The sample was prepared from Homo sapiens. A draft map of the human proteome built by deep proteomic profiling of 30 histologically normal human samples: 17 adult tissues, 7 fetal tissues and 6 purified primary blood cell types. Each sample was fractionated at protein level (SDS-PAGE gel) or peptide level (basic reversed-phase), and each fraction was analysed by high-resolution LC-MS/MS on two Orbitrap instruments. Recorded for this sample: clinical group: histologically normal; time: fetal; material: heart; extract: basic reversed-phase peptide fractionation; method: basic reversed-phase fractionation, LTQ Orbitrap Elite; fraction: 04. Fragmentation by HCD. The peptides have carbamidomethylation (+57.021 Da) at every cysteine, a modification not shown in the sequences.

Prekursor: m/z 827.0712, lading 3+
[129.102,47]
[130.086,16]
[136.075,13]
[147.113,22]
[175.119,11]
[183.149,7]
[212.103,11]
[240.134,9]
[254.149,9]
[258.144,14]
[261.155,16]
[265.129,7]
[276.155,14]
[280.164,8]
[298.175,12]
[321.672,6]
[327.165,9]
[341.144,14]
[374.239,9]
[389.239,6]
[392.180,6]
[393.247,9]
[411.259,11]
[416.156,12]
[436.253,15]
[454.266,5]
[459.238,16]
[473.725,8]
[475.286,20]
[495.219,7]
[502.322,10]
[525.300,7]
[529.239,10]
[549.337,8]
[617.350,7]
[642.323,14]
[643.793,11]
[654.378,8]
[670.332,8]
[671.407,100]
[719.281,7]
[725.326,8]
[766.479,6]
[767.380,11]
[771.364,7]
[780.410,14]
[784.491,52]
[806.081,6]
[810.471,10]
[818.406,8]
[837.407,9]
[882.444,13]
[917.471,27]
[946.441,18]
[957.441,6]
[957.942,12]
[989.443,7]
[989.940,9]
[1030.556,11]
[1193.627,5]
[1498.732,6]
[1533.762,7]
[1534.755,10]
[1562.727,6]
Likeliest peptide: KVAM(ox)SHFEPNEYIHYDLLEK, very strong, 99%
Modified residues: oxidation on M4 | Chemical formula: C113H167N27O34S | Monoisotopic mass: 2478.1889 Da | Precursor error: +1.1 ppm | Taxon: Homo sapiens
Peak labels: y1-H2O = 129.102 | y1-NH3 = 130.086 | Y immonium = 136.075 | y1 = 147.113 | y2-H2O = 258.144 | y2 = 276.155 | int(EPN) = 341.144 | y3 = 389.239 | int(YDL) = 392.180 | int(HYD) = 416.156 | y7^2+ = 459.238 | b8^2+ = 473.725 | y4 = 502.322 | int(IHYD) = 529.239 | y5 = 617.350 | b11^2+ = 643.793 | b6 = 670.332 | b12^2+ = 725.326 | y12^2+ = 767.380 | y6 = 780.410 | b8-CH4SO = 882.444 | y7 = 917.471 | b8 = 946.441 | b16^2+ = 989.443 | b16^2+ iso1 = 989.940 | y8 = 1030.556 | y9 = 1193.627 | b13-CH4SO = 1498.732 | y12 = 1533.762 | y12 iso1 = 1534.755 | b13 = 1562.727